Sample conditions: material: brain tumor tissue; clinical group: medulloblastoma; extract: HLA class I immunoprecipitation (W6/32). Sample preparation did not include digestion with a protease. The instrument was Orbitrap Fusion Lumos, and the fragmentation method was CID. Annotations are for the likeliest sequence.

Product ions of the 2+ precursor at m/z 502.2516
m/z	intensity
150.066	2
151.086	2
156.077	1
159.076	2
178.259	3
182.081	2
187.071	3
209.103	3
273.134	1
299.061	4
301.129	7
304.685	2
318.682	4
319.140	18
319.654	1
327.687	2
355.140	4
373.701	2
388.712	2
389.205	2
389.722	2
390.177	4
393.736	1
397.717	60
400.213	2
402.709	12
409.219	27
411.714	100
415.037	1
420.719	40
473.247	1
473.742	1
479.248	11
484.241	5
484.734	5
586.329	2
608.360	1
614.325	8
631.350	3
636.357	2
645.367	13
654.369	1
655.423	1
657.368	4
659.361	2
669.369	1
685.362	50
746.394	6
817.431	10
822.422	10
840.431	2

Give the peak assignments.
b8²⁺ 411.71 | b7 685.36 | y7²⁺ 409.22 | y2 319.14 | b8-H2O²⁺ 402.71 | b8 822.42 | y7 817.43 | b6 614.33 | y2-H2O 301.13 | y6 746.39 | a7 657.37 | y3 390.18 | b2 187.07 | internal-AH 209.10 | y7-H2O²⁺ 400.21 | y5 659.36 | y6²⁺ 373.70 | a2 159.08 | y1 182.08 | a6 586.33 | y8²⁺ 473.74

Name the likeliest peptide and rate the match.
GEASRLAHY
Confidence: 99%